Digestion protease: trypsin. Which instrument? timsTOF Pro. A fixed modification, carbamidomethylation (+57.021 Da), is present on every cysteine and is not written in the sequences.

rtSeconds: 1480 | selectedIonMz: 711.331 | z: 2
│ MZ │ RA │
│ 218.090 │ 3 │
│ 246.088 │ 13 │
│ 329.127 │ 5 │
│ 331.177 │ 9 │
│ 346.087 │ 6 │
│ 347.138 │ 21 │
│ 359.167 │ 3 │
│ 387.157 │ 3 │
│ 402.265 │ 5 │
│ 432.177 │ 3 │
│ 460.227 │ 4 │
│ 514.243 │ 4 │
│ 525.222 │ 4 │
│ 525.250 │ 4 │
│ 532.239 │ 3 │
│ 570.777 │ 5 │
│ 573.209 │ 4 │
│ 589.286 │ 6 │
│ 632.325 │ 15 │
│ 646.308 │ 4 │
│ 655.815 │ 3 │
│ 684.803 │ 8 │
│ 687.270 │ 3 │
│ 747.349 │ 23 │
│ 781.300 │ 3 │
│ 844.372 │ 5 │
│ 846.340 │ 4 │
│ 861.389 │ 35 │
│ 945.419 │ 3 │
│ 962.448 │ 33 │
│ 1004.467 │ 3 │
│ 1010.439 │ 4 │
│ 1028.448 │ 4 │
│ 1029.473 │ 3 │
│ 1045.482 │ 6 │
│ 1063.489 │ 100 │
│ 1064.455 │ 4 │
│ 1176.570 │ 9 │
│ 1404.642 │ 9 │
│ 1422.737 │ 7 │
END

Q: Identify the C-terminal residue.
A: It is lysine (K).

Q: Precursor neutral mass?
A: Subtract 1.00728 from the m/z and multiply the result by 2: 1420.647 Da.

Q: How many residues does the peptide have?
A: 14 residues.

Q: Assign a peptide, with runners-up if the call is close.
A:
#1 GGMITTNDDDLAAK (near certain, 99%)

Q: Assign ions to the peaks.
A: y(4) at 402.265 | y(6) at 632.325 | y(7) at 747.349 | y(8) at 861.389 | y(9) at 962.448 | y(10) at 1063.489 | y(10)(2+) at 532.239 | y(11) at 1176.570 | b(3) at 246.088 | b(5) at 460.227 | y(8)-NH3 at 844.372 | y(9)-NH3 at 945.419 | y(10)-H2O at 1045.482 | DDD internal at 346.087

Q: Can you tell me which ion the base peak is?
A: m/z 1063.489, ion y(10), the last 10 residues (TTNDDDLAAK), charge 1+.

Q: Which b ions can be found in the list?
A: b3 and b5.

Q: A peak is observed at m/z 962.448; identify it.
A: m/z 962.448 represents y(9), namely the last 9 residues (TNDDDLAAK), charge 1+.